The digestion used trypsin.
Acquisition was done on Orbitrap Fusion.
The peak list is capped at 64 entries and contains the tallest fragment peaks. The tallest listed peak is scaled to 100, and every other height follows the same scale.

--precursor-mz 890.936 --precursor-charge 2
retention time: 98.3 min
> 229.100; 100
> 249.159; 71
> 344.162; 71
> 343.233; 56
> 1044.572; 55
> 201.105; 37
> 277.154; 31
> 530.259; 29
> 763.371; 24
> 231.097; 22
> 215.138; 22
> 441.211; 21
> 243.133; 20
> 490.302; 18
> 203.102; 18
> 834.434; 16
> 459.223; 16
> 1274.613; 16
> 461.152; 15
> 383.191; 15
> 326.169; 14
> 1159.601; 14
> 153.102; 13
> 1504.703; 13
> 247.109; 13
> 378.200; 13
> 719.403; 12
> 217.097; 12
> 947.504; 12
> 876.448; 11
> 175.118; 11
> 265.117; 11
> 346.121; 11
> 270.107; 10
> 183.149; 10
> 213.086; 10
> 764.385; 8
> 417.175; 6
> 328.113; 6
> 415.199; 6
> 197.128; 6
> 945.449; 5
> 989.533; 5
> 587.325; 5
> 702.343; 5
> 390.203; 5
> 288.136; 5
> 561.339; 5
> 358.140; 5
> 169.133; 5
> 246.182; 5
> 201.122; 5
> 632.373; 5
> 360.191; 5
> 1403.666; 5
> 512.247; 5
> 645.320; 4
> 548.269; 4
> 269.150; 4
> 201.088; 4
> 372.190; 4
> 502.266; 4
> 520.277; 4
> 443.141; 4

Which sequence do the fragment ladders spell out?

Taking the precursor at m/z 890.936 with its charge of 2+, we get a neutral mass of 1779.857 Da.

Stepping through the y ions from the C-terminus, beginning from water plus a proton (19.018):
y2 246.182: +227.164 = tentatively K + V, order unknown
y3 343.233: +97.051 = P
y4 490.302: +147.069 = F
y5 561.339: +71.037 = A
y6 632.373: +71.034 = A
y7 719.403: +87.030 = S
y8 834.434: +115.031 = D
y9 947.504: +113.070 = L/I
y10 1044.572: +97.068 = P
y11 1159.601: +115.029 = D
y12 1274.613: +115.012 = D
y13 1403.666: +129.053 = E
y14 1504.703: +101.037 = T
Going from the last y ion to the whole peptide (MH+): 276.16 = tentatively L/I + Y, order unknown

The b-ion series, read from the N-terminus, with a start of 1.007 (one proton):
b2 277.154: +276.147 = tentatively L/I + Y, order unknown
b3 378.200: +101.046 = T

What the steps support is [gap 276.147]TEDDPLDSAAFP[gap 227.164]; they leave the rest open. L stands for leucine or isoleucine, which have the same mass.

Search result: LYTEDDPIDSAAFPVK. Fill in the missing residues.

276.147: LY, 276.147 by calculation
227.164: VK, 227.163 by calculation
Whole peptide: calculated 1779.857 Da, measured 1779.857.

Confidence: 99%
Fragment annotation: 246.182 [y2 +VK], 343.233 [y3 +P], 490.302 [y4 +F], 561.339 [y5 +A], 632.373 [y6 +A], 719.403 [y7 +S], 834.434 [y8 +D], 947.504 [y9 +I], 1044.572 [y10 +P], 1159.601 [y11 +D], 1274.613 [y12 +D], 1403.666 [y13 +E], 702.343 [y13^2], 1504.703 [y14 +T], 277.154 [b2 +LY], 378.200 [b3 +T], 360.191 [b3-H2O], 249.159 [a2], 326.169 [internal DPI], 328.113 [internal DDP], 346.121 [internal TED], 461.152 [internal TEDD]